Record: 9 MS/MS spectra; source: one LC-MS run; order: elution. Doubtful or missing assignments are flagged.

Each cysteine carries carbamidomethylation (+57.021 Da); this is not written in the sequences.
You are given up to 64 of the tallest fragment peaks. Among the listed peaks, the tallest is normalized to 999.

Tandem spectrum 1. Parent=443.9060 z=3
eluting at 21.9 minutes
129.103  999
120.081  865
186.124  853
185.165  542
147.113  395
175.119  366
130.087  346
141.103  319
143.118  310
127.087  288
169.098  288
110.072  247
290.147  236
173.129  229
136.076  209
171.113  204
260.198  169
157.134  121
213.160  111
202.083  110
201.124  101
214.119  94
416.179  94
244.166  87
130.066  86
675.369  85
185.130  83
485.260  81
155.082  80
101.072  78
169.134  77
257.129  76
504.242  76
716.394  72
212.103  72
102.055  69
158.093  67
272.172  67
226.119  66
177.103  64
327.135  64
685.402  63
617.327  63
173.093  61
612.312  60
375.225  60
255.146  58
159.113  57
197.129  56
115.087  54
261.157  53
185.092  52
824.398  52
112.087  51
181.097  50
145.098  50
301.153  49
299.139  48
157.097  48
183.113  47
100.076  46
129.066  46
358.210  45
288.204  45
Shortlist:
- NVFGPVRDSPNK, 0.90
Peak labels:
| m/z | ion |
|---|---|
| 129.103 | y1-H2O |
| 120.081 | Imm-F |
| 186.124 | a2 |
| 147.113 | y1 |
| 130.087 | y1-NH3 |
| 214.119 | b2 |
| 485.260 | y9²⁺ |
| 261.157 | y2 |
| 112.087 | Imm-R-NH3 |
| 358.210 | y3 |

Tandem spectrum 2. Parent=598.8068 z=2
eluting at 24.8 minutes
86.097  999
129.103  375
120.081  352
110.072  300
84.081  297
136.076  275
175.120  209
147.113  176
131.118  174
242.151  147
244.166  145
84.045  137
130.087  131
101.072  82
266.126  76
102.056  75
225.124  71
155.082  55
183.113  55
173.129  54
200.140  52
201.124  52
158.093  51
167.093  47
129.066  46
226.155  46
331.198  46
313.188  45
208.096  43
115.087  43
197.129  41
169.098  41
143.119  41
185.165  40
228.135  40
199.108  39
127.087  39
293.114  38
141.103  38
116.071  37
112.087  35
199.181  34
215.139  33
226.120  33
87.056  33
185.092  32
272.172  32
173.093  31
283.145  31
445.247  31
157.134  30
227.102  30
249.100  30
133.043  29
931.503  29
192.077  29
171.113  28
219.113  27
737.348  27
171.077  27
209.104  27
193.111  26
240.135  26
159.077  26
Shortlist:
- IQAFYENSPK, 0.99
Peak labels:
| m/z | ion |
|---|---|
| 86.097 | Imm-L/I |
| 129.103 | y1-H2O |
| 120.081 | Imm-F |
| 84.081 | Imm-K-NH3 |
| 136.076 | Imm-Y |
| 147.113 | y1 |
| 242.151 | b2 |
| 244.166 | y2 |
| 84.045 | Imm-E-H2O |
| 130.087 | y1-NH3 |
| 101.072 | Imm-Q |
| 102.056 | Imm-E |
| 225.124 | b2-NH3 |
| 226.155 | y2-H2O |
| 331.198 | y3 |
| 313.188 | b3 |
| 293.114 | internal YE |
| 87.056 | Imm-N |
| 185.092 | internal SP |
| 219.113 | internal AF |
| 737.348 | y6 |

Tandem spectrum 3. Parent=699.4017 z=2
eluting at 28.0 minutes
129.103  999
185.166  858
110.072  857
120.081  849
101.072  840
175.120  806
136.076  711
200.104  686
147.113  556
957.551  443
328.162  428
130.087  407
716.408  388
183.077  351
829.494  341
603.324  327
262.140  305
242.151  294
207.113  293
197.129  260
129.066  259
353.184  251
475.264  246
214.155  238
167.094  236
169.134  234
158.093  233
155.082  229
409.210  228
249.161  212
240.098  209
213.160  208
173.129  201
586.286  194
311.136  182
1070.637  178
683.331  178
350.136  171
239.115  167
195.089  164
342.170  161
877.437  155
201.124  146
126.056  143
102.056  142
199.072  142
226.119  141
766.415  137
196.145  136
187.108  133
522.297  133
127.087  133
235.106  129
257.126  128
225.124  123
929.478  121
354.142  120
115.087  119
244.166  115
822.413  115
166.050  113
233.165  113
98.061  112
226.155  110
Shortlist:
- AQQIQLLQSNVR, 0.99
Peak labels:
| m/z | ion |
|---|---|
| 101.072 | Imm-Q |
| 175.120 | y1 |
| 200.104 | b2 |
| 957.551 | y8 |
| 328.162 | b3 |
| 716.408 | y6 |
| 183.077 | b2-NH3 |
| 829.494 | y7 |
| 603.324 | y5 |
| 475.264 | y4 |
| 158.093 | y1-NH3 |
| 311.136 | b3-NH3 |
| 1070.637 | y9 |

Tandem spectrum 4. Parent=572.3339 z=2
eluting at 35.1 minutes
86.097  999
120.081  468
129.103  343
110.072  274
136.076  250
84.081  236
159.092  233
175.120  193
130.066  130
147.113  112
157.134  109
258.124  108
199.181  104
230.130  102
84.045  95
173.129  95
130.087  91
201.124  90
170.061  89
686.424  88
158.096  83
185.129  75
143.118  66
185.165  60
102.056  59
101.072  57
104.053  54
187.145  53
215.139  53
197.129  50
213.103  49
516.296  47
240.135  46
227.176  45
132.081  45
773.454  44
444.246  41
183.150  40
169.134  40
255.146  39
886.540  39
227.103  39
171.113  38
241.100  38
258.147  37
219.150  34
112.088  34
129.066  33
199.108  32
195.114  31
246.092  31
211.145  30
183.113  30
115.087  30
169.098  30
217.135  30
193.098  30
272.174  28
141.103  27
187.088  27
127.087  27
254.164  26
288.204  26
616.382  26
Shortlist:
- WALSPSTILR, 0.99
Peak labels:
| m/z | ion |
|---|---|
| 86.097 | Imm-L/I |
| 159.092 | Imm-W |
| 175.120 | y1 |
| 258.124 | b2 |
| 230.130 | a2 |
| 686.424 | y6 |
| 773.454 | y7 |
| 886.540 | y8 |
| 112.088 | Imm-R-NH3 |
| 288.204 | y2 |

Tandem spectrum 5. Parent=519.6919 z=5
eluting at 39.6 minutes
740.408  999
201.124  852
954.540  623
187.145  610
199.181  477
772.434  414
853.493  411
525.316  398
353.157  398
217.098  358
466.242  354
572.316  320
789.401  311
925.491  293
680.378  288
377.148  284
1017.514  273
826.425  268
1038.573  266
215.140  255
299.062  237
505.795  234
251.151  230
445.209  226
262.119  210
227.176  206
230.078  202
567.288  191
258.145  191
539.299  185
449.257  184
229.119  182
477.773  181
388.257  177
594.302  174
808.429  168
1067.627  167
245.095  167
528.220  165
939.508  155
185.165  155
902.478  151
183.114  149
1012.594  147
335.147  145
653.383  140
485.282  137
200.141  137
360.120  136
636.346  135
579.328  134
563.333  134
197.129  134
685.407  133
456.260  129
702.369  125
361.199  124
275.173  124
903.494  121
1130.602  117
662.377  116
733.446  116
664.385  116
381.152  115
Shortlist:
- FNDLGEGHFKGLVLITLSQHLQK, 0.90
Peak labels:
| m/z | ion |
|---|---|
| 740.408 | y6 |
| 954.540 | y8 |
| 853.493 | y7 |
| 525.316 | y4 |
| 353.157 | internal SQH |
| 466.242 | internal LSQH |
| 377.148 | b3 |
| 262.119 | b2 |
| 258.145 | y2-NH3 |
| 477.773 | y8²⁺ |
| 388.257 | y3 |
| 1067.627 | y9 |
| 245.095 | b2-NH3 |
| 335.147 | internal SQH-H2O |
| 360.120 | b3-NH3 |
| 636.346 | y5-NH3 |
| 275.173 | y2 |
| 381.152 | internal GEGH |

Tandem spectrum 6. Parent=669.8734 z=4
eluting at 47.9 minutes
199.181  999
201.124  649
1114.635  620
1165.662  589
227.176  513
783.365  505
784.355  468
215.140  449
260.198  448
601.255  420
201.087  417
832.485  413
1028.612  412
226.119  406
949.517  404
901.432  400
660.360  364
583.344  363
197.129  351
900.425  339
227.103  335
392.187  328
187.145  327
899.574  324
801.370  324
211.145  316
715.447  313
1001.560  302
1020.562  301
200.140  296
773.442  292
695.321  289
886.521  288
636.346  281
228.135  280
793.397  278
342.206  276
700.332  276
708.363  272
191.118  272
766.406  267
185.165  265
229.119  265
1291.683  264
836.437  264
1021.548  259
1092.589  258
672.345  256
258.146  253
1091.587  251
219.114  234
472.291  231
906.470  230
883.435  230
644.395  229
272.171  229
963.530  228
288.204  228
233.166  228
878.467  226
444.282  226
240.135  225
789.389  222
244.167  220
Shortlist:
- NKDDQVTVIGAGVTLHEALAAAELLK, 0.90
Peak labels:
| m/z | ion |
|---|---|
| 1165.662 | y11 |
| 783.365 | b7-H2O |
| 784.355 | b7-NH3 |
| 260.198 | y2 |
| 601.255 | b5 |
| 832.485 | y17²⁺ |
| 1028.612 | y10 |
| 226.119 | b2-NH3 |
| 583.344 | y11²⁺ |
| 900.425 | b8 |
| 392.187 | b7-H2O²⁺ |
| 187.145 | y3²⁺ |
| 899.574 | y9 |
| 801.370 | b7 |
| 715.447 | y7 |
| 228.135 | internal AGV |
| 700.332 | b6 |
| 258.146 | internal GVT |
| 644.395 | y6 |
| 240.135 | internal GVT-H2O |

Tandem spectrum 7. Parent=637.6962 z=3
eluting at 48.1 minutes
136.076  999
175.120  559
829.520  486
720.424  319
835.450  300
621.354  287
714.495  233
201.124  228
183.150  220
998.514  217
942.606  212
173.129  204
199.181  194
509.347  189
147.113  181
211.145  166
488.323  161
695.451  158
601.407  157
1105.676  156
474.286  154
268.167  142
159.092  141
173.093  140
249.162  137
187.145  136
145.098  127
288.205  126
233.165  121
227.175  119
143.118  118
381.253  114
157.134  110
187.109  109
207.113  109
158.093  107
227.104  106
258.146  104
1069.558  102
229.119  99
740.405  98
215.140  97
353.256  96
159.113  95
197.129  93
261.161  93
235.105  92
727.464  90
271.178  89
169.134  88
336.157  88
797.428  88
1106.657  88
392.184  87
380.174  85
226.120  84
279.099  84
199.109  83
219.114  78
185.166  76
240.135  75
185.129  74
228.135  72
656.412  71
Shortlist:
- SVKPLGLFAYDVFWLR, 0.99
Peak labels:
| m/z | ion |
|---|---|
| 136.076 | Imm-Y |
| 175.120 | y1 |
| 720.424 | y5 |
| 835.450 | y6 |
| 621.354 | y4 |
| 998.514 | y7 |
| 695.451 | b7 |
| 474.286 | y3 |
| 268.167 | internal PLG |
| 159.092 | Imm-W |
| 288.205 | y2 |
| 381.253 | internal PLGL |
| 187.109 | b2 |
| 158.093 | y1-NH3 |
| 1069.558 | y8 |
| 159.113 | a2 |
| 271.178 | y2-NH3 |

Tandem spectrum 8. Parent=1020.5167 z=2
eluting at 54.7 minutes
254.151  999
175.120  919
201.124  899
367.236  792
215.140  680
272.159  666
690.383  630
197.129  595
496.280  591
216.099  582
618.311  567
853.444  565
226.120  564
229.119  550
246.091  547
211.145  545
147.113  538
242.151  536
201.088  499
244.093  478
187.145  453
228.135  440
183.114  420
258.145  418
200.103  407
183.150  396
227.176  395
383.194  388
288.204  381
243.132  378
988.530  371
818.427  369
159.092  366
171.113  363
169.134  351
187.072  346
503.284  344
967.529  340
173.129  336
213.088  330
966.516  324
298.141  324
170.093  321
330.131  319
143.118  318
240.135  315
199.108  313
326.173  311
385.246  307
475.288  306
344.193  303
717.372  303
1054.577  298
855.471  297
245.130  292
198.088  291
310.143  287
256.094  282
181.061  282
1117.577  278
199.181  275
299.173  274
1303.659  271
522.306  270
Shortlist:
- NM(ox)AEEIIQEIYSQIQSK, 0.90
Peak labels:
| m/z | ion |
|---|---|
| 690.383 | y6 |
| 853.444 | y7 |
| 147.113 | y1 |
| 966.516 | y8 |
| 475.288 | y4 |
| 344.193 | y3-H2O |
| 198.088 | b2-CH4SO |

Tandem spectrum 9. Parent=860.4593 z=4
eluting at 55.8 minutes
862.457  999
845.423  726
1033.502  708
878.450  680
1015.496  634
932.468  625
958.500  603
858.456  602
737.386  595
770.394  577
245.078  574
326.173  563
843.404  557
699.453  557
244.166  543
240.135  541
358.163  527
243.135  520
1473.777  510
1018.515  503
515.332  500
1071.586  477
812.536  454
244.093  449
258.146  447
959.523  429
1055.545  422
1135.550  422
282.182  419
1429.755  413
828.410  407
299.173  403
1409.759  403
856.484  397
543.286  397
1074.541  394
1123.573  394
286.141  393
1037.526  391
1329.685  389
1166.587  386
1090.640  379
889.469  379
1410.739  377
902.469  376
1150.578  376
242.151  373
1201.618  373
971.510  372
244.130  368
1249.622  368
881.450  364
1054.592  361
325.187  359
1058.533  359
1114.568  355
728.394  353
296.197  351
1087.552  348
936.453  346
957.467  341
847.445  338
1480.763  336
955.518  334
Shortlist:
- IVTGGVQDLGDITTLEDPSVVEEILNAFQTHK, 0.60
- none of these, 0.40
Peak labels:
| m/z | ion |
|---|---|
| 845.423 | y7 |
| 958.500 | y8 |
| 770.394 | b8 |
| 1071.586 | y9 |
| 1055.545 | b11 |
| 828.410 | y7-NH3 |
| 1037.526 | b11-H2O |
| 1329.685 | y11 |
| 1410.739 | y12-H2O |
| 296.197 | b3-H2O |
| 847.445 | y15-H2O²⁺ |

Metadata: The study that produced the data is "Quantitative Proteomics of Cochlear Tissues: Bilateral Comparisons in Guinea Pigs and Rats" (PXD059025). The study covers Rattus norvegicus and Cavia porcellus. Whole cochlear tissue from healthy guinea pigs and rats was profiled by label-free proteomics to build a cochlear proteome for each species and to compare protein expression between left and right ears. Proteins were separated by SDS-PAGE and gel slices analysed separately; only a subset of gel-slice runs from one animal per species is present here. Sample details: run type: fraction series; material: cochlea (whole tissue); health: healthy; extract: SDS-PAGE in-gel trypsin digest; fraction: gel slice 4. Digested with trypsin. Acquisition details: instrument Q Exactive, fragmentation HCD.